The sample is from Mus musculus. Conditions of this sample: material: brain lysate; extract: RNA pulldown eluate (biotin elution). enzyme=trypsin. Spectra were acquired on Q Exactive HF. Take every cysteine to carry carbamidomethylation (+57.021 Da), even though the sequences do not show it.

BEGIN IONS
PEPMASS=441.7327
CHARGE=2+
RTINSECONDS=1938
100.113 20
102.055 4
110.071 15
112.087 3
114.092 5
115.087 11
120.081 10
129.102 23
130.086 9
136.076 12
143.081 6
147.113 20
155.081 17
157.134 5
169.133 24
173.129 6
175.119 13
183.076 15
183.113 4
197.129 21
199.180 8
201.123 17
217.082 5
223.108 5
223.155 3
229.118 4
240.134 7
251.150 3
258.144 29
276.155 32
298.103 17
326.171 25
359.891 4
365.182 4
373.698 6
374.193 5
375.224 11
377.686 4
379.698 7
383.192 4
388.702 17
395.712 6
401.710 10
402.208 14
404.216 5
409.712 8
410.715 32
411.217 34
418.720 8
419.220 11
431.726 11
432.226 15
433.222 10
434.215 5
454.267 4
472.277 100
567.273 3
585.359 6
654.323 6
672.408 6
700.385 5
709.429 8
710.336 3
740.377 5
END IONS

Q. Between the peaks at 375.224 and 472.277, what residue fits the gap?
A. The residue matching the gap of 97.053 is proline (P), residue mass 97.053.

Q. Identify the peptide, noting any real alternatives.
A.
* [-17.0265]-QADLPVEK (confidence 99%)

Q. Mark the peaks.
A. 102.06 [imm. E], 129.10 [y1-H2O], 130.09 [y1-NH3], 147.11 [y1], 155.08 [a2], 183.08 [b2], 258.14 [y2-H2O], 276.16 [y2], 298.10 [b3], 326.17 [int DLP], 375.22 [y3], 433.22 [precursor-NH3^2], 454.27 [y4-H2O], 472.28 [y4], 585.36 [y5], 700.39 [y6]

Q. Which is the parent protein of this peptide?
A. Intracellular hyaluronan-binding protein 4 (Habp4, Q9JKS5), residues 158 to 165.